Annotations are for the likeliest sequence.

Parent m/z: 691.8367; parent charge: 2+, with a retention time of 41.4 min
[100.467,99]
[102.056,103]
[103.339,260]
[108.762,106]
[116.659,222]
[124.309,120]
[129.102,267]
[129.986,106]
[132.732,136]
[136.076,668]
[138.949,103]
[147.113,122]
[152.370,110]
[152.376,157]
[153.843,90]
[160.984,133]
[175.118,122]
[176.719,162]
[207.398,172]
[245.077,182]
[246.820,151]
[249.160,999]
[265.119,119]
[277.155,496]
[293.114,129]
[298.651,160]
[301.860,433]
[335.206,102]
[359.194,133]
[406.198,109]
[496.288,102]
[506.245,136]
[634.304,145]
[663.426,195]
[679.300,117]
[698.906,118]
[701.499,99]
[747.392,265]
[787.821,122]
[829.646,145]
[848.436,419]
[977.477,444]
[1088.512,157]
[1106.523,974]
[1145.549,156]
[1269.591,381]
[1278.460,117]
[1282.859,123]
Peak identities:
y1 +K	147.113
y4 +EET	506.245
y5 +Q	634.304
y6 +I	747.392
y7 +T	848.436
y8 +E	977.477
y9 +E	1106.523
y10 +Y	1269.591
b2 +IY	277.155
b3 +E	406.198
y1-H2O	129.102
y3-H2O	359.194
y9-H2O	1088.512
a2	249.160
int. YE-CO	265.119
int. YE	293.114
imm. E	102.056
imm. Y	136.076
Best candidate: IYEETIQEETK (99%)
Modified residues: none
Formula: C60H95N13O24
Calculated mass: 1381.6613 Da
Mass error: -1.8 ppm
Intensity explained: 58%
Cleavages seen: 8 of 10
Protein: Protocadherin Fat 4 (FAT4, A0A2B4T2G2)
Protein positions: 2746-2756
Protein's organism: Stylophora pistillata
Observed mass: 1381.659 Da

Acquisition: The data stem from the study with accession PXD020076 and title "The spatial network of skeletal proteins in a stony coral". The sample analysed here came from Stylophora pistillata. Sample conditions: material: skeleton (cleaned skeletal powder); treatment: BS3 cross-linking; extract: EDTA-soluble skeletal organic matrix. Digested with trypsin. Data were collected on Q Exactive HF.